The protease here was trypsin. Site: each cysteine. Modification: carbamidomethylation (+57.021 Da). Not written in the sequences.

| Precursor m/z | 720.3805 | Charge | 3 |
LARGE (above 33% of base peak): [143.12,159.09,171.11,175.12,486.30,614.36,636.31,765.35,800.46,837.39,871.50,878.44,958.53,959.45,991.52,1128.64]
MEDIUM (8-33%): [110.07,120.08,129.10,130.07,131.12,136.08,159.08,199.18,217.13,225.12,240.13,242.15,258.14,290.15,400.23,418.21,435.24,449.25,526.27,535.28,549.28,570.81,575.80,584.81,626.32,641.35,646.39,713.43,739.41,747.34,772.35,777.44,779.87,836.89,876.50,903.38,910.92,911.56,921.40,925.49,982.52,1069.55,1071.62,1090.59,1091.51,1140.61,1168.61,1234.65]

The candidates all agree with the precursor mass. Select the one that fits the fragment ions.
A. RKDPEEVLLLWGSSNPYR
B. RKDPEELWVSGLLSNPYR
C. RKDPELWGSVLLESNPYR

C.

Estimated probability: 99%
Fragment assignments:
y7	878.44
y6	765.35
y8	991.52
immonium W	159.09
y5	636.31
y1	175.12
b3	400.23
immonium Y	136.08
y11	1234.65
b6	739.41
y3	435.24
b9-H2O 2+	526.27
b10 2+	584.81
y9	1090.59
b10-H2O 2+	575.80
b10	1168.61
b5	626.32
y4	549.28
b7	925.49
b9 2+	535.28
y3-NH3	418.21
b11 2+	641.35
b9	1069.55
a10	1140.61
y6-H2O	747.34
Another precursor seems to contribute: AVSASDTGTMLGLSASVQPLTR [z=3] - b2 171.11, b3 258.14, y4 486.30, y5 614.36, y6 713.43, y7 800.46, y8 871.50, b10 921.40, y9 958.53, y10 1071.62, y11 1128.64